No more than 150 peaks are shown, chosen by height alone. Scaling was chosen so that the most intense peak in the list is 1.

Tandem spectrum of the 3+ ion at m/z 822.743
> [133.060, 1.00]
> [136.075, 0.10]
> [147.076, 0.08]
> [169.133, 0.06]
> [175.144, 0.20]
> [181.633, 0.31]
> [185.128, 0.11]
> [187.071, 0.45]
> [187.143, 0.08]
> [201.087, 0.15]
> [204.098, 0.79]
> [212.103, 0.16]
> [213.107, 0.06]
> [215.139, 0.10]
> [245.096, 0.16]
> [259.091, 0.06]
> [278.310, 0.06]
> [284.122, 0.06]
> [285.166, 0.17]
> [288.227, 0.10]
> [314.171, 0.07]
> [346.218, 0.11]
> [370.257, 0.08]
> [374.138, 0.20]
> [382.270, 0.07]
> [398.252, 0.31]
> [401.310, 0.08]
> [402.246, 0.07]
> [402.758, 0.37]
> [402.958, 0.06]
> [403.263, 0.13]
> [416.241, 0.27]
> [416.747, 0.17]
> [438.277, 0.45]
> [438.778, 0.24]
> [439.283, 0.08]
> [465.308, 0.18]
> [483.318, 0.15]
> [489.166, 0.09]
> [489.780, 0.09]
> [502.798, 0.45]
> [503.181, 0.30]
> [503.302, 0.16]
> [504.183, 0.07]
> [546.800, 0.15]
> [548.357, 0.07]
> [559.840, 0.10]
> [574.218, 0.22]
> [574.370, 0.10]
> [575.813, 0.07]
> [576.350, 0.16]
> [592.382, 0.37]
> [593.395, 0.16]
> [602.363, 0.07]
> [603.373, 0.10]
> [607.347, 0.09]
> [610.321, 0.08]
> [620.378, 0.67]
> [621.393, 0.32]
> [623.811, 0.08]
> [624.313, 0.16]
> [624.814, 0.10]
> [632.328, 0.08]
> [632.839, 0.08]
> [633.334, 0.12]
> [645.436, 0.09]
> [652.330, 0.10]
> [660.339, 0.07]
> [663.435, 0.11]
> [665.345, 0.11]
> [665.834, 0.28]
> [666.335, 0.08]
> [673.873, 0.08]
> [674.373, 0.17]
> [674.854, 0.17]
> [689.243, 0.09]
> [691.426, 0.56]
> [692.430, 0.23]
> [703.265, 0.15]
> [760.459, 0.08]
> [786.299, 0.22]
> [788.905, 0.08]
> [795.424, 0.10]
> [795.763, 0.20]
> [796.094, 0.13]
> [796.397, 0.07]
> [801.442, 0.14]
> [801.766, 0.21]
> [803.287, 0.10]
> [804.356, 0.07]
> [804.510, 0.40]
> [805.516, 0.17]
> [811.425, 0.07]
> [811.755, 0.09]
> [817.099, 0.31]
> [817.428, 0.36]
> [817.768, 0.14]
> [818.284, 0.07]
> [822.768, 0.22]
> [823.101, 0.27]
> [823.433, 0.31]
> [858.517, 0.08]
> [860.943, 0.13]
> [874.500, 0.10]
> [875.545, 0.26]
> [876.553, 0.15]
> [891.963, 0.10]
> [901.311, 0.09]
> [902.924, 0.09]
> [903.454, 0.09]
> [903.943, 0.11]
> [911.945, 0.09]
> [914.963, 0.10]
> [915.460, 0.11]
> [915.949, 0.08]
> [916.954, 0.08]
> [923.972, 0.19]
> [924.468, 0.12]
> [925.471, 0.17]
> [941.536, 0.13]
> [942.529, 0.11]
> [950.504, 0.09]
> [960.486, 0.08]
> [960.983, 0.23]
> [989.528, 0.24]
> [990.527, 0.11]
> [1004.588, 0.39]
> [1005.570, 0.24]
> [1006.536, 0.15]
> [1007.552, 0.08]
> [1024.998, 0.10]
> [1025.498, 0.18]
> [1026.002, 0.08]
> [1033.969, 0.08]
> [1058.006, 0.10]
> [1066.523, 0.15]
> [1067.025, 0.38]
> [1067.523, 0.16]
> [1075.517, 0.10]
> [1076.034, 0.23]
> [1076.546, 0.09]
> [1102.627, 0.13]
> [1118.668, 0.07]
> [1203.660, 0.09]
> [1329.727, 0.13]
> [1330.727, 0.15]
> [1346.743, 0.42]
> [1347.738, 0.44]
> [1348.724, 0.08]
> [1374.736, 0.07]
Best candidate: QRIPPVLAELNDPM[Oxidation]EEAETIAN
Estimated probability: 99%
Modified residues: oxidation on M14
Calculated monoisotopic mass: 2465.2108 Da
Measured neutral mass: 2465.207 Da
Termini: one end was not made by the enzyme
Peak identities:
| m/z | ion |
|---|---|
| 133.060 | y1 |
| 204.098 | y2 |
| 285.166 | b2 |
| 398.252 | b3 |
| 691.426 | b6 |
| 346.218 | b6²⁺ |
| 804.510 | b7 |
| 402.758 | b7²⁺ |
| 875.545 | b8 |
| 438.277 | b8²⁺ |
| 1004.588 | b9 |
| 502.798 | b9²⁺ |
| 1346.743 | b12 |
| 673.873 | b12²⁺ |
| 960.486 | b17²⁺ |
| 1024.998 | b18²⁺ |
| 1075.517 | b19²⁺ |
| 187.071 | y2-NH3 |
| 858.517 | b8-NH3 |
| 1329.727 | b12-NH3 |
| 915.949 | b16-H2O²⁺ |
| 1066.523 | b19-H2O²⁺ |
| 1067.025 | b19-NH3²⁺ |
| 370.257 | a3 |
| 314.171 | internal-LAE |
| 374.138 | internal-PM[Oxidation]E |
| 489.166 | internal-DPM[Oxidation]E |
| 503.181 | internal-PM[Oxidation]EE |
| 574.218 | internal-PM[Oxidation]EEA |
| 607.347 | internal-PPVLAE |
| 703.265 | internal-PM[Oxidation]EEAE |
| 403.263 | b7²⁺ isotope |
| 438.778 | b8²⁺ isotope |
| 439.283 | b8²⁺ 2nd isotope |
| 503.302 | b9²⁺ isotope |
| 504.183 | internal-PM[Oxidation]EE isotope |
| 692.430 | b6 isotope |
| 805.516 | b7 isotope |
| 876.553 | b8 isotope |
| 1025.498 | b18²⁺ isotope |
| 1026.002 | b18²⁺ 2nd isotope |
| 1067.523 | b19-NH3²⁺ isotope |
| 1330.727 | b12-NH3 isotope |
| 1347.738 | b12 isotope |

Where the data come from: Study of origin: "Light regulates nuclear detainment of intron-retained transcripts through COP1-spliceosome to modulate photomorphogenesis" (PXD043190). The biological source of the sample is Arabidopsis thaliana. Recorded for this sample: genotype: DCS2 overexpression (YFP tag); treatment: immunoprecipitation bait DCS2 (YFP tag). The digesting enzyme was trypsin. Instrument: Orbitrap Fusion; fragmentation: HCD.